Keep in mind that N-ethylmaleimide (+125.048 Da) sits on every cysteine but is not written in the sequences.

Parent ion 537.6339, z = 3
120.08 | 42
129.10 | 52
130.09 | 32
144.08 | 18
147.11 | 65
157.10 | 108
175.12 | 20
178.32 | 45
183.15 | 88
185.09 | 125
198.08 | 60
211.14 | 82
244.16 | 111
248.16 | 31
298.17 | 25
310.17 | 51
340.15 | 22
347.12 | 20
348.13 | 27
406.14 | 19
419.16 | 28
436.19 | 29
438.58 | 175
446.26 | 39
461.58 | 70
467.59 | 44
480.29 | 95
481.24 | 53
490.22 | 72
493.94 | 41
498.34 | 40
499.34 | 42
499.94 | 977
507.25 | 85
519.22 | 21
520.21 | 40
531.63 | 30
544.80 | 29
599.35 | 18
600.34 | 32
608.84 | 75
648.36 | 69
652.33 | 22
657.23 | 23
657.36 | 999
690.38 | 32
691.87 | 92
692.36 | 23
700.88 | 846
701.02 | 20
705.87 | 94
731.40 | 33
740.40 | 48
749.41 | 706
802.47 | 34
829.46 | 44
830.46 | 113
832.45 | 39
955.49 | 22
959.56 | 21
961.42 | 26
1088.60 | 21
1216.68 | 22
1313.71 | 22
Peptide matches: {"LPSPQELRPFPTTK": "99%"}
Elemental formula: C74H119N19O21
Mass error: -1.8 ppm
Measured neutral mass: 1609.880 Da
Peak annotations: y11++ at 657.36, y13+++ at 499.94, y12++ at 700.88, y13++ at 749.41, y11+++ at 438.58, internal-PS at 185.09, internal-PS-CO at 157.10, y8++ at 480.29, y12-H2O++ at 691.87, a2 at 183.15, b2 at 211.14, y10++ at 608.84, y11-H2O++ at 648.36, y1 at 147.11, y1-H2O at 129.10, y13-H2O++ at 740.40, y12+++ at 467.59, y7-NH3 at 829.46, imm F at 120.08, y4 at 446.26, y1-NH3 at 130.09, y6 at 690.38, y2 at 248.16, precursor-H2O+++ at 531.63, y9++ at 544.80, b3 at 298.17, y12-NH3++ at 692.36, b6 at 652.33, y10 at 1216.68, y11 at 1313.71, y9 at 1088.60, y8 at 959.56

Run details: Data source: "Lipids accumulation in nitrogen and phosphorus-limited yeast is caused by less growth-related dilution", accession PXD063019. The study's record names Yarrowia lipolytica and Rhodotorula toruloides. Sample conditions: strain: IFO0880; material: cells; method: label-free data-dependent acquisition, Orbitrap Fusion Lumos. Cleaved with trypsin. Fragmentation = HCD.